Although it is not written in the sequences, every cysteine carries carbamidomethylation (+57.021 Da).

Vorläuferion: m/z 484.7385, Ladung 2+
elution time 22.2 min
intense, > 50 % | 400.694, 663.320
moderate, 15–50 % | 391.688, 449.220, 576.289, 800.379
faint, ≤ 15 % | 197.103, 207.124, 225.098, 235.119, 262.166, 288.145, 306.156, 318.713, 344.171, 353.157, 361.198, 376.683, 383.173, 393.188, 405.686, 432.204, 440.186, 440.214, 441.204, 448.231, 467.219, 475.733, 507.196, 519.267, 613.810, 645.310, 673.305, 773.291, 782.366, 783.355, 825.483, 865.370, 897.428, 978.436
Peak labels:
361.20,y2
448.23,y3
519.27,y4
576.29,y5
663.32,y6
800.38,y7
400.69,y7^2
897.43,y8
449.22,y8^2
306.16,b3
393.19,b4
344.17,y2-NH3
645.31,y6-H2O
782.37,y7-H2O
783.36,y7-NH3
391.69,y7-H2O^2
440.21,y8-H2O^2
288.15,b3-H2O
432.20,b5-H2O
475.73,p-H2O^2
197.10,HS-CO internal
207.12,PH-CO internal
225.10,HS internal
235.12,PH internal
353.16,HSGA internal
Sequences that fit:
1. APHSGASWR, probability 0.99
Calculated monoisotopic mass: 967.4624 Da; Share of listed intensity explained: 90%; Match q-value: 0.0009; Species: Chaetomium thermophilum; Neutral mass: 967.462 Da; Specificity: one end was not made by the enzyme; Order not fixed by the main ion series: W8-R9

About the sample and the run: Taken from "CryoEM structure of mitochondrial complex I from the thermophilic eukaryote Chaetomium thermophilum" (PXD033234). Material from Thermochaetoides thermophila was analysed. Sample conditions: material: purified mitochondrial complex I. The digesting enzyme was trypsin. Mass spectrometer: Orbitrap Fusion Lumos. Fragmentation method: HCD.